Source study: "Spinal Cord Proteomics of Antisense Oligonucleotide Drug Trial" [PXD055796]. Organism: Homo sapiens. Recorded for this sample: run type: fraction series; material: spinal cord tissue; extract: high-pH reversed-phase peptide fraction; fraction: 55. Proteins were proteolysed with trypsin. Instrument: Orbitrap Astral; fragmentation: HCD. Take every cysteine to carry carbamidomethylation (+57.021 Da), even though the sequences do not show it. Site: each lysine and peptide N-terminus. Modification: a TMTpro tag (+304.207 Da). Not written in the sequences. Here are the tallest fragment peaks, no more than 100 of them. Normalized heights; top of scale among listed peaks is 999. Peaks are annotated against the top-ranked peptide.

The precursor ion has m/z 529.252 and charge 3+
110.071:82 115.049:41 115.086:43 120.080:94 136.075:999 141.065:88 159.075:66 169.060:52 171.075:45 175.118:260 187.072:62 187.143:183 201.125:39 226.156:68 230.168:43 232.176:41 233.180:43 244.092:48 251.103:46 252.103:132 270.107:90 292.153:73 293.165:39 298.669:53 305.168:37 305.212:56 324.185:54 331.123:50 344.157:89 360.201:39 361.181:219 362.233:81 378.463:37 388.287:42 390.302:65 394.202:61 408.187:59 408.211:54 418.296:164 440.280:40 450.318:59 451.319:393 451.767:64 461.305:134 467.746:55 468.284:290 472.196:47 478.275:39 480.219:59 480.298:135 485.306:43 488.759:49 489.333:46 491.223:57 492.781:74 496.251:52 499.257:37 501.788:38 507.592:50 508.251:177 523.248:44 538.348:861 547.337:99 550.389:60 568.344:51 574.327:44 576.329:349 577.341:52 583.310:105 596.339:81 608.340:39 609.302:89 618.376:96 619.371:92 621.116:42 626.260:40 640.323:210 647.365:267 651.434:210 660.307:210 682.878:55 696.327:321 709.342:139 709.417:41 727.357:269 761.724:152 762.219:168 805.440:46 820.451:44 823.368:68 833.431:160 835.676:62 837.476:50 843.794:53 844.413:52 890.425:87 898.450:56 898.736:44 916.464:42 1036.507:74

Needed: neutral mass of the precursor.
1584.734 Da [(m/z − 1.00728) × 3].

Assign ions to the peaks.
120.080,imm. F
136.075,imm. Y
175.118,y1
305.212,intact tag
344.157,y3-NH3
361.181,y3
440.280,a1
468.284,b1
491.223,y4-NH3
508.251,y4
523.248,prec-H2O+++
583.310,b2
609.302,y5
640.323,b3
696.327,y6
709.342,b4-H2O
727.357,b4
890.425,b5

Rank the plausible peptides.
{"YDGSYSTFGER": "99%"}

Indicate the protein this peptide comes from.
Alpha-2-macroglobulin (A2M, P01023), residues 1021 to 1031.

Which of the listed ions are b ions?
b1, b2, b3, b4 and b5.

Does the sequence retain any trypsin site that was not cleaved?
No site was missed.

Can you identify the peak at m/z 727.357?
mz=727.357; ion=b4; description=the first 4 residues (YDGS), charge 1+